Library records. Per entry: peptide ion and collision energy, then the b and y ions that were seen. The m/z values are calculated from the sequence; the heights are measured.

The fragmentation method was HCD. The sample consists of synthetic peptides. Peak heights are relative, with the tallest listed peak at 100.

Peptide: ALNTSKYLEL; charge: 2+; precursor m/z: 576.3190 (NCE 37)
132.102 -- 100.0 = y1,
185.128 -- 82.0 = b2,
261.145 -- 13.2 = y2,
299.171 -- 31.8 = b3,
374.229 -- 2.7 = y3,
400.219 -- 12.4 = b4,
487.251 -- 9.5 = b5,
537.292 -- 2.8 = y4,
615.346 -- 6.8 = b6,
665.387 -- 16.1 = y5,
752.419 -- 16.4 = y6,
778.409 -- 38.4 = b7,
853.467 -- 8.9 = y7,
891.493 -- 11.1 = b8,
967.509 -- 10.5 = y8

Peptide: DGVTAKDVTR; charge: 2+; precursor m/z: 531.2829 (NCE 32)
173.056 -- 11.5 = b2,
175.119 -- 12.8 = y1,
272.124 -- 28.8 = b3,
276.167 -- 4.3 = y2,
309.682 -- 8.7 = y5^2,
345.201 -- 6.6 = y6^2,
373.172 -- 19.0 = b4,
375.235 -- 26.3 = y3,
395.725 -- 99.2 = y7^2,
444.209 -- 4.1 = b5,
445.259 -- 20.8 = y8^2,
473.769 -- 92.3 = y9^2,
490.262 -- 38.1 = y4,
572.304 -- 1.9 = b6,
618.357 -- 50.9 = y5,
687.331 -- 9.7 = b7,
689.394 -- 57.5 = y6,
786.399 -- 2.1 = b8,
790.442 -- 100.0 = y7,
887.447 -- 1.7 = b9,
889.510 -- 2.9 = y8

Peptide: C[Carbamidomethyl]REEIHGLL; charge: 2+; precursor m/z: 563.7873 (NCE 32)
132.102 -- 1.8 = y1,
245.186 -- 1.9 = y2,
288.116 -- 0.2 = b4^2,
302.207 -- 0.7 = y3,
317.139 -- 0.6 = b2,
413.187 -- 46.2 = b6^2,
439.266 -- 6.4 = y4,
441.698 -- 100.0 = b7^2,
446.182 -- 0.9 = b3,
498.240 -- 17.9 = b8^2,
552.350 -- 1.1 = y5,
575.224 -- 17.9 = b4,
688.308 -- 34.3 = b5,
810.436 -- 0.5 = y7,
825.367 -- 8.5 = b6,
882.389 -- 4.3 = b7,
995.473 -- 0.2 = b8